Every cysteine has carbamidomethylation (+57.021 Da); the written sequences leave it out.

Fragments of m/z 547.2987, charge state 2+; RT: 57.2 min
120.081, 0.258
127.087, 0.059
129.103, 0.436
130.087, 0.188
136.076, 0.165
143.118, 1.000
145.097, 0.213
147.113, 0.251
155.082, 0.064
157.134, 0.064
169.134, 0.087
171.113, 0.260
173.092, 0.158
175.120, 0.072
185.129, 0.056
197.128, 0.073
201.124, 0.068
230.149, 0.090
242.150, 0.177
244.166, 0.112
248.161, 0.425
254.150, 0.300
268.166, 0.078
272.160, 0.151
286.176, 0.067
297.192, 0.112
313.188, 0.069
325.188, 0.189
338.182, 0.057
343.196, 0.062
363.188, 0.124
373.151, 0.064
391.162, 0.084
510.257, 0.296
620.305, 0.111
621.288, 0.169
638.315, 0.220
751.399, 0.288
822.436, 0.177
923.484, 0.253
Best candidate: GITAIQFDTK
Estimated confidence: near certain, 99%
PTMs: none
Chemical formula: C49H80N12O16
Error: +1.2 ppm
Matched intensity: 89%
Bond coverage: 8 of 9
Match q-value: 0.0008
Residues whose order the peaks leave open: G1-I2
What each peak is:
120.081, 0.258 (F immonium)
127.087, 0.059 (n/a)
129.103, 0.436 (y1-H2O)
130.087, 0.188 (y1-NH3)
136.076, 0.165 (n/a)
143.118, 1.000 (a2)
145.097, 0.213 (internal TA-CO)
147.113, 0.251 (y1)
155.082, 0.064 (internal TA-H2O)
157.134, 0.064 (internal AI-CO)
169.134, 0.087 (n/a)
171.113, 0.260 (b2)
173.092, 0.158 (internal TA)
175.120, 0.072 (n/a)
185.129, 0.056 (internal AI)
197.128, 0.073 (n/a)
201.124, 0.068 (n/a)
230.149, 0.090 (y2-H2O)
242.150, 0.177 (internal IQ)
244.166, 0.112 (a3)
248.161, 0.425 (y2)
254.150, 0.300 (b3-H2O)
268.166, 0.078 (internal ITA-H2O)
272.160, 0.151 (b3)
286.176, 0.067 (internal ITA)
297.192, 0.112 (n/a)
313.188, 0.069 (internal AIQ)
325.188, 0.189 (b4-H2O)
338.182, 0.057 (n/a)
343.196, 0.062 (b4)
363.188, 0.124 (y3)
373.151, 0.064 (n/a)
391.162, 0.084 (internal QFD)
510.257, 0.296 (y4)
620.305, 0.111 (y5-H2O)
621.288, 0.169 (y5-NH3)
638.315, 0.220 (y5)
751.399, 0.288 (y6)
822.436, 0.177 (y7)
923.484, 0.253 (y8)

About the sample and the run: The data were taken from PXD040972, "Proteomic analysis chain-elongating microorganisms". Recorded for this sample: organism: Clostridium kluyveri-dominated enrichment culture; material: cell pellet; medium: mineral medium. Digestion enzyme: trypsin. Mass spectrometer Q Exactive, fragmentation HCD.